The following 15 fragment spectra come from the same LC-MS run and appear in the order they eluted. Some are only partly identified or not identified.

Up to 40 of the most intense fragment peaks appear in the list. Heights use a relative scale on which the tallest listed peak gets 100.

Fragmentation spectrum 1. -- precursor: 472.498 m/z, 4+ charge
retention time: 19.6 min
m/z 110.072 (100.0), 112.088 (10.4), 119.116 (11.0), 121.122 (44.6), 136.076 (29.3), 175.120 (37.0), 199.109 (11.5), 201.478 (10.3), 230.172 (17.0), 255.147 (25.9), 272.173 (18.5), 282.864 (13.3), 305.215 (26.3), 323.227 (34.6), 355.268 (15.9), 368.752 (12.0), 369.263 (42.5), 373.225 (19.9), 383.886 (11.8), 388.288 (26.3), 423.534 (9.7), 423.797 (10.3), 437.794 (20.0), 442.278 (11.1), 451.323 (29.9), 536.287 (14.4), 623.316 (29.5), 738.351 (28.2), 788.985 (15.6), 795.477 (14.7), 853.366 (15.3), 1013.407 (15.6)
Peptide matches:
- (tmtpro)-K(tmtpro)HC(cam)DDSYTPR, probability 0.99
Protein match: Oxygen-dependent coproporphyrinogen-III oxidase, mitochondrial (Cpox, P36552)
Stretches of unproven order: none
Fragment ions: [(175.120, "y1"), (272.173, "y2"), (373.225, "y3"), (536.287, "y4"), (623.316, "y5"), (738.351, "y6"), (853.366, "y7"), (1013.407, "y8"), (369.263, "b1^2"), (437.794, "b2^2"), (383.886, "b4^3"), (255.147, "y2-17"), (199.109, "internal TP"), (110.072, "H immonium"), (112.088, "R-17 immonium"), (136.076, "Y immonium"), (305.215, "intact tag")]

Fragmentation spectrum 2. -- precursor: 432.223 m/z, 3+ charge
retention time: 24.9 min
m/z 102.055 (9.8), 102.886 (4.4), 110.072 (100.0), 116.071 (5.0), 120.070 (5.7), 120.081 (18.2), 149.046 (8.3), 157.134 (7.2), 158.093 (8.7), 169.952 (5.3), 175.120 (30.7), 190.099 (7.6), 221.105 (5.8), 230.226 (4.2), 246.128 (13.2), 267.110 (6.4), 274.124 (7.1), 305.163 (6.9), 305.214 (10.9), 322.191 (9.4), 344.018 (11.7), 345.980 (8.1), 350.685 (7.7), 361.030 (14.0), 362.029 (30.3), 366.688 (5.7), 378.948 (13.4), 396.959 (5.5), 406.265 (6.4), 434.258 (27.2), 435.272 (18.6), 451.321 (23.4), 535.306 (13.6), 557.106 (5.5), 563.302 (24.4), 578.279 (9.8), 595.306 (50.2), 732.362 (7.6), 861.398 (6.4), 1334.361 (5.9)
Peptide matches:
- (tmtpro)-EEHC(cam)IFR, probability 0.50
- (tmtpro)-EEHC(cam)LFR, probability 0.50
These differ only by I and L, which have the same mass.
Fragment ions, assuming the first: [(175.120, "y1"), (322.191, "y2"), (435.272, "y3"), (595.306, "y4"), (732.362, "y5"), (366.688, "y5^2"), (861.398, "y6"), (434.258, "b1"), (563.302, "b2"), (350.685, "b3^2"), (158.093, "y1-17"), (305.163, "y2-17"), (578.279, "y4-17"), (406.265, "a1"), (535.306, "a2"), (246.128, "internal C(cam)I-28"), (267.110, "internal EH"), (274.124, "internal C(cam)I"), (102.055, "E immonium"), (110.072, "H immonium"), (120.081, "F immonium"), (305.214, "intact tag")]

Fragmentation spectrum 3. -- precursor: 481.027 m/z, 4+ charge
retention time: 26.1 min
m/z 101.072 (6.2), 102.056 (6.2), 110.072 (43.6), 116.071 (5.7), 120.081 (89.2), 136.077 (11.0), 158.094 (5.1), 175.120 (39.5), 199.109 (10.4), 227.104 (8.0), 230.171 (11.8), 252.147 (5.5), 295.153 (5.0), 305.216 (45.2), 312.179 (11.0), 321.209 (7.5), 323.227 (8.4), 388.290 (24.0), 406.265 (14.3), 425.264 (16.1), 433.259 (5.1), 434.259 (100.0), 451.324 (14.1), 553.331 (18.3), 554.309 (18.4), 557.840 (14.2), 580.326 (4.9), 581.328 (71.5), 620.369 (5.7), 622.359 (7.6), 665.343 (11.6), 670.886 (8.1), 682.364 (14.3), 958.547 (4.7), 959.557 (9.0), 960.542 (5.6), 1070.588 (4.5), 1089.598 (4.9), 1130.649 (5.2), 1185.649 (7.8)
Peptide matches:
- (tmtpro)-EFPEK(tmtpro)QELHR, probability 0.99
Protein match: Protein zer-1 homolog (Zer1, Q80ZJ6)
Stretches of unproven order: none
Fragment ions: [(175.120, "y1"), (312.179, "y2"), (425.264, "y3"), (554.309, "y4"), (682.364, "y5"), (557.840, "y6^2"), (622.359, "y7^2"), (670.886, "y8^2"), (434.259, "b1"), (581.328, "b2"), (620.369, "b5^2"), (158.094, "y1-17"), (295.153, "y2-17"), (665.343, "y5-17"), (406.265, "a1"), (553.331, "a2"), (199.109, "internal PE-28"), (227.104, "internal PE"), (101.072, "Q immonium"), (102.056, "E immonium"), (110.072, "H immonium"), (120.081, "F immonium"), (305.216, "intact tag")]

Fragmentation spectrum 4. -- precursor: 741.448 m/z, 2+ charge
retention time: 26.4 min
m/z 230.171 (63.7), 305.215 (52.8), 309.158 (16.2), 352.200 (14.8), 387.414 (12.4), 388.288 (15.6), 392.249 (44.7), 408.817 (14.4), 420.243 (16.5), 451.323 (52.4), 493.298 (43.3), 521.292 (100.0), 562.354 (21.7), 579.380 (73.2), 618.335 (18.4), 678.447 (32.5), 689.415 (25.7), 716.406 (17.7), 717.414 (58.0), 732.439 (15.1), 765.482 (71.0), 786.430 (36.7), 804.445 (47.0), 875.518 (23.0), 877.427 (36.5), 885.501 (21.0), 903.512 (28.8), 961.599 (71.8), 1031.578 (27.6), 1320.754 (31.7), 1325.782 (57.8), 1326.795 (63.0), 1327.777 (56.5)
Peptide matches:
- (tmtpro)-SEPVSVQK(tmtpro), probability 0.99
Protein match: PDZ and LIM domain protein 5 (Pdlim5, Q8CI51)
Stretches of unproven order: none
Fragment ions: [(451.323, "y1"), (579.380, "y2"), (678.447, "y3"), (765.482, "y4"), (961.599, "y6"), (392.249, "b1"), (521.292, "b2"), (618.335, "b3"), (717.414, "b4"), (804.445, "b5"), (903.512, "b6"), (1031.578, "b7"), (562.354, "y2-17"), (786.430, "b5-18"), (885.501, "b6-18"), (493.298, "a2"), (689.415, "a4"), (875.518, "a6"), (732.439, "parent-18^2"), (305.215, "intact tag")]

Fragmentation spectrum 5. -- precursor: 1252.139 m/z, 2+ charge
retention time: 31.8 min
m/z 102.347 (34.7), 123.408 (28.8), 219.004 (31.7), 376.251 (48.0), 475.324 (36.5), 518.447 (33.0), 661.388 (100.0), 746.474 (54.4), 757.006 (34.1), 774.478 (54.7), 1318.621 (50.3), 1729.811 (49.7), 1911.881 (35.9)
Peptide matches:
- (tmtpro)-AVEGIPAQDSQPENTSAELSR, probability 0.90
Protein match: TRAF-type zinc finger domain-containing protein 1 (Trafd1, Q3UDK1)
Stretches of unproven order: E3-G4, P6-D9, S10-R21
Fragment ions: [(1318.621, "y12"), (1729.811, "y16"), (376.251, "b1"), (475.324, "b2"), (661.388, "b4"), (774.478, "b5"), (746.474, "a5")]

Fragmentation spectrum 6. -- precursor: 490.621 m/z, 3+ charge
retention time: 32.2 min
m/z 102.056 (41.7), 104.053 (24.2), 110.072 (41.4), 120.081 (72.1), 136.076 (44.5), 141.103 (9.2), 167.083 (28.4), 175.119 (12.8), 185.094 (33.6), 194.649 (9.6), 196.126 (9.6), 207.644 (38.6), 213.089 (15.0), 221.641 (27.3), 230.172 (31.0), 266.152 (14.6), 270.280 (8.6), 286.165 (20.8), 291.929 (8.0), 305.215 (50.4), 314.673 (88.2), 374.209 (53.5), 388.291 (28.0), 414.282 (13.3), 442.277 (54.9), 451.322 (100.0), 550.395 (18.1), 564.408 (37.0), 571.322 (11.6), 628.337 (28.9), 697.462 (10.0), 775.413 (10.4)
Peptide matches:
- (tmtpro)-HEGFMLK(tmtpro), probability 0.99
Protein match: Oxysterol-binding protein-related protein 6 (Osbpl6, Q8BXR9)
Stretches of unproven order: none
Fragment ions: [(451.322, "y1"), (564.408, "y2"), (442.277, "b1"), (221.641, "b1^2"), (571.322, "b2"), (286.165, "b2^2"), (628.337, "b3"), (314.673, "b3^2"), (775.413, "b4"), (414.282, "a1"), (102.056, "E immonium"), (104.053, "M immonium"), (110.072, "H immonium"), (120.081, "F immonium"), (305.215, "intact tag")]

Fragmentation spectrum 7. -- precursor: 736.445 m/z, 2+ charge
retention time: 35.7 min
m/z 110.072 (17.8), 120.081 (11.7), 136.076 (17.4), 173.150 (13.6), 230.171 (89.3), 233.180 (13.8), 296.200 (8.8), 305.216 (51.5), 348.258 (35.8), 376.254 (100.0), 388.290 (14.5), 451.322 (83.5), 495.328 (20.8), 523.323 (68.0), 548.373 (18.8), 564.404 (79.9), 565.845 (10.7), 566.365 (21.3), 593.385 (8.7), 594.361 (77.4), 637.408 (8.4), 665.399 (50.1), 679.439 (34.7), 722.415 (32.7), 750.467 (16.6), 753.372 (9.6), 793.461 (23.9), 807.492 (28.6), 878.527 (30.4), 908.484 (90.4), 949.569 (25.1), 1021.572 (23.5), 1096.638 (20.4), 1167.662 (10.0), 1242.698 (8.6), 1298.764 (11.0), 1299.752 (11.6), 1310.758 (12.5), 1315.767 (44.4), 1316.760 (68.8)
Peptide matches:
- (tmtpro)-AFAAGADIK(tmtpro), probability 0.99
Stretches of unproven order: none
Fragment ions: [(451.322, "y1"), (564.404, "y2"), (679.439, "y3"), (750.467, "y4"), (807.492, "y5"), (878.527, "y6"), (949.569, "y7"), (1096.638, "y8"), (376.254, "b1"), (523.323, "b2"), (594.361, "b3"), (665.399, "b4"), (722.415, "b5"), (793.461, "b6"), (908.484, "b7"), (1021.572, "b8"), (348.258, "a1"), (495.328, "a2"), (566.365, "a3"), (120.081, "F immonium"), (305.216, "intact tag")]

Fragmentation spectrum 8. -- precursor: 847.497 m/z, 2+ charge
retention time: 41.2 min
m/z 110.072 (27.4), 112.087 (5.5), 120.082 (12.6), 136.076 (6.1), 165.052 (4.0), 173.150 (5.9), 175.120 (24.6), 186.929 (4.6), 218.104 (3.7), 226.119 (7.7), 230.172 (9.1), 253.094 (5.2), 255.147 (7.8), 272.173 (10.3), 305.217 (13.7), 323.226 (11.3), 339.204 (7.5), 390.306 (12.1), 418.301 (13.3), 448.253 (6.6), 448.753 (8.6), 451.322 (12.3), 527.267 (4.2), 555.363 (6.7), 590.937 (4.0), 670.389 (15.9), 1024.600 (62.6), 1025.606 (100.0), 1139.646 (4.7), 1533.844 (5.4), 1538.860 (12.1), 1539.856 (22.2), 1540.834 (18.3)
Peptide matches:
- (tmtpro)-LHDPQLMGIIPR, probability 0.90
Stretches of unproven order: P4-I10
Fragment ions: [(175.120, "y1"), (272.173, "y2"), (1024.600, "y9"), (418.301, "b1"), (555.363, "b2"), (670.389, "b3"), (255.147, "y2-17"), (390.306, "a1"), (339.204, "internal PQL"), (527.267, "internal PQLMG"), (110.072, "H immonium"), (112.087, "R-17 immonium"), (305.217, "intact tag")]

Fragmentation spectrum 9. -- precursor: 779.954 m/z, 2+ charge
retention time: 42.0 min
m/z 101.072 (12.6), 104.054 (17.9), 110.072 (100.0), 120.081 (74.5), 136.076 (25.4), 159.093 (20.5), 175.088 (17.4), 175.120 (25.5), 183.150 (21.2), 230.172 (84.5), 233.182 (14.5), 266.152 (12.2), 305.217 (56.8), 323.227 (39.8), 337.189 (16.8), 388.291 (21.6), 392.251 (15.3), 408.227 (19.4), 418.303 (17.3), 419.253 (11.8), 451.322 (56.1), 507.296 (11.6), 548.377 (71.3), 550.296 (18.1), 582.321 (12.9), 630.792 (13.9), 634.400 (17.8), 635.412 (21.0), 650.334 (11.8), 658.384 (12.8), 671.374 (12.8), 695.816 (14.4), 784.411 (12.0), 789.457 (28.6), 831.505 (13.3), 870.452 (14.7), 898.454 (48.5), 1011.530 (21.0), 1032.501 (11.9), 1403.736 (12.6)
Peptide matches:
- (tmtpro)-NMFSNLPK(tmtpro), probability 0.99
Stretches of unproven order: F3-S4
Fragment ions: [(451.322, "y1"), (548.377, "y2"), (419.253, "b1"), (550.296, "b2"), (784.411, "b4"), (898.454, "b5"), (1011.530, "b6"), (870.452, "a5"), (104.054, "M immonium"), (120.081, "F immonium"), (305.217, "intact tag")]

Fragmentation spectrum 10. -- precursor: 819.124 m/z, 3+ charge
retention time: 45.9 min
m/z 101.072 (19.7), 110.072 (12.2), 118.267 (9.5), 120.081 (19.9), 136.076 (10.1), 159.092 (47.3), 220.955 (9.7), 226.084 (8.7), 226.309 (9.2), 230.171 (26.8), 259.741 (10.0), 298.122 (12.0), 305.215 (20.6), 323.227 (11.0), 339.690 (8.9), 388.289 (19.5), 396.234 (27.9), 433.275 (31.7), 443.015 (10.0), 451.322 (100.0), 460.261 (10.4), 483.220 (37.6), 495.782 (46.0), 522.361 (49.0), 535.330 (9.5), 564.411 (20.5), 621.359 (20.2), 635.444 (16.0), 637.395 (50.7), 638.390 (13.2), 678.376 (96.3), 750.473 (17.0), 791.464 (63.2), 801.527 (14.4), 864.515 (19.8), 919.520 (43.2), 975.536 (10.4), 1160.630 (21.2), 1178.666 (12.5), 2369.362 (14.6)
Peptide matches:
- (tmtpro)-QTSGLQASTVWQNLDAK(tmtpro), probability 0.99
Protein match: Roundabout homolog 2 (Robo2, Q7TPD3)
Stretches of unproven order: T2-S3, A7-V10, W11-Q12
Fragment ions: [(451.322, "y1"), (522.361, "y2"), (637.395, "y3"), (750.473, "y4"), (864.515, "y5"), (1178.666, "y7"), (433.275, "b1"), (621.359, "b3"), (678.376, "b4"), (791.464, "b5"), (919.520, "b6"), (975.536, "y6-17"), (1160.630, "b9-18"), (101.072, "Q immonium"), (159.092, "W immonium"), (305.215, "intact tag")]

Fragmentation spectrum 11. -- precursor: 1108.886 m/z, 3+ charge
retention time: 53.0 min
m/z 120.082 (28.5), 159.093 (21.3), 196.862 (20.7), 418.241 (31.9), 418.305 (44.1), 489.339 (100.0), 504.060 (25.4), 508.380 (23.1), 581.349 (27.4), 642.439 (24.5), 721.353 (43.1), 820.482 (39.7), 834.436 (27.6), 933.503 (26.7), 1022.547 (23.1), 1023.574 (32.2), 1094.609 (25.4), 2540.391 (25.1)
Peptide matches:
- (tmtpro)-LAPSFSDAQTIEAGQYC(cam)TFVISTDGSVR, probability 0.90
Protein match: HECT-type E3 ubiquitin transferase (Herc1, E9PZP8)
Stretches of unproven order: P3-F5, S6-D7, A8-F19, S22-D24, G25-R28
Fragment ions: [(418.241, "y4"), (721.353, "y7"), (834.436, "y8"), (933.503, "y9"), (418.305, "b1"), (489.339, "b2"), (820.482, "b5"), (1022.547, "b7"), (120.082, "F immonium")]

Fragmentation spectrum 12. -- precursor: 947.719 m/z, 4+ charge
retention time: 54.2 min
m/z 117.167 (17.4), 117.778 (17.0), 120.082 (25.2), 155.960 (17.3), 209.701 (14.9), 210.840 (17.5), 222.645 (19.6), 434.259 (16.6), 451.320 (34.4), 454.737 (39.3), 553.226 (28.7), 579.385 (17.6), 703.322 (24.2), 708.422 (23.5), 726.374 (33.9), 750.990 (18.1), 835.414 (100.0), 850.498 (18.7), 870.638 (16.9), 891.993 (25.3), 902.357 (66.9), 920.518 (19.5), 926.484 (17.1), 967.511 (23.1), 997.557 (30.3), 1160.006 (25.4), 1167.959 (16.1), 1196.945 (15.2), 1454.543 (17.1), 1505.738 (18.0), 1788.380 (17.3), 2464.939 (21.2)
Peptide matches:
- (tmtpro)-EEYVTAFQSIGVTTNSEMQQC(cam)IQMEQK(tmtpro), probability 0.90
Protein match: Ubiquitin-protein ligase E3C (Ube3c, Q80U95)
Stretches of unproven order: E2-Y3, V4-T5, A6-I22, Q23-M24
Fragment ions: [(451.320, "y1"), (579.385, "y2"), (708.422, "y3"), (967.511, "y5"), (434.259, "b1"), (726.374, "b3"), (926.484, "b5"), (120.082, "F immonium")]

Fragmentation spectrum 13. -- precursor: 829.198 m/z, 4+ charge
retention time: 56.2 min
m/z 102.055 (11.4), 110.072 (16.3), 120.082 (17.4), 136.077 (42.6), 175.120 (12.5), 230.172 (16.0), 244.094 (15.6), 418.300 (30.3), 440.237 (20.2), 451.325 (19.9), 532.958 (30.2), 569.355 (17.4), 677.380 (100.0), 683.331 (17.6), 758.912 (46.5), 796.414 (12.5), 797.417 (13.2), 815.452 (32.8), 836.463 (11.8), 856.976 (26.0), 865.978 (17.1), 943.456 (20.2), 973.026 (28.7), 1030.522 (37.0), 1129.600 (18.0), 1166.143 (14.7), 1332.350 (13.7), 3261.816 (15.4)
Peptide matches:
- (tmtpro)-INGDK(tmtpro)TDYLTVDQLVSFLNEHQR, probability 0.90
Protein match: 1-phosphatidylinositol 4,5-bisphosphate phosphodiesterase (Plcb4, Q91UZ1)
Stretches of unproven order: N2-L14, N19-E20, H21-Q22
Fragment ions: [(175.120, "y1"), (440.237, "y3"), (683.331, "y5"), (796.414, "y6"), (943.456, "y7"), (1030.522, "y8"), (1129.600, "y9"), (418.300, "b1"), (856.976, "b10-17^2"), (102.055, "E immonium"), (110.072, "H immonium"), (120.082, "F immonium"), (136.077, "Y immonium")]

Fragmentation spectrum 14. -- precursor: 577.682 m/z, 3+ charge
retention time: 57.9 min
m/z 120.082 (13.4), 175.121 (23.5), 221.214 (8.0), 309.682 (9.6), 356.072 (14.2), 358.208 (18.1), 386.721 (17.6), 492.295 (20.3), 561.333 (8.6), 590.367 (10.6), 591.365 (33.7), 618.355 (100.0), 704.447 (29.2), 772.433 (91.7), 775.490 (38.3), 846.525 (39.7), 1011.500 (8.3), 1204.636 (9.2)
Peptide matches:
- (tmtpro)-AGAGGPGLAALVAFVR, probability 0.99
Protein match: Methylthioribose-1-phosphate isomerase (Mri1, Q9CQT1)
Stretches of unproven order: A1-G4, P6-G7, A13-V15
Fragment ions: [(175.121, "y1"), (492.295, "y4"), (591.365, "y5"), (704.447, "y6"), (775.490, "y7"), (846.525, "y8"), (561.333, "b4"), (618.355, "b5"), (772.433, "b7"), (590.367, "a5"), (120.082, "F immonium")]

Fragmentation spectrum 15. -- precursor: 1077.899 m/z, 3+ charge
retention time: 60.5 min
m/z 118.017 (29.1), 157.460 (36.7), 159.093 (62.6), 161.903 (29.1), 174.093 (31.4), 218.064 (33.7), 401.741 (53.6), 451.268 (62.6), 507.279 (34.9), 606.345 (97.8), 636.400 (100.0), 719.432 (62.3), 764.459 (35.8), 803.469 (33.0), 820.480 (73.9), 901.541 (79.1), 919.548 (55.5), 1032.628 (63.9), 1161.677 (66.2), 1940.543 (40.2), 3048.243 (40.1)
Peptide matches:
- (tmtpro)-SDVITVLEQQDMWWFGEVQGQK(tmtpro), probability 0.90
Protein match: Intersectin-1 (Itsn1, Q9Z0R4)
Stretches of unproven order: S1-D2, Q9-V18, G20-K22
Fragment ions: [(636.400, "y3"), (764.459, "y4"), (507.279, "b2"), (606.345, "b3"), (719.432, "b4"), (820.480, "b5"), (919.548, "b6"), (1032.628, "b7"), (1161.677, "b8"), (901.541, "b6-18"), (159.093, "W immonium")]

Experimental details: Origin (species): Mus musculus. Chronic restraint stress was used to model depression in mice, and proteins of the medial prefrontal cortex were compared between stressed and control mice by TMT-labelled quantitative proteomics. Differential proteins were analysed for functional enrichment, pointing to synaptic function, autophagy and Wnt2b/beta-catenin signalling. Experimental condition: material: medial prefrontal cortex. Proteins were digested with trypsin. Mass spectrometer: Orbitrap Fusion Lumos.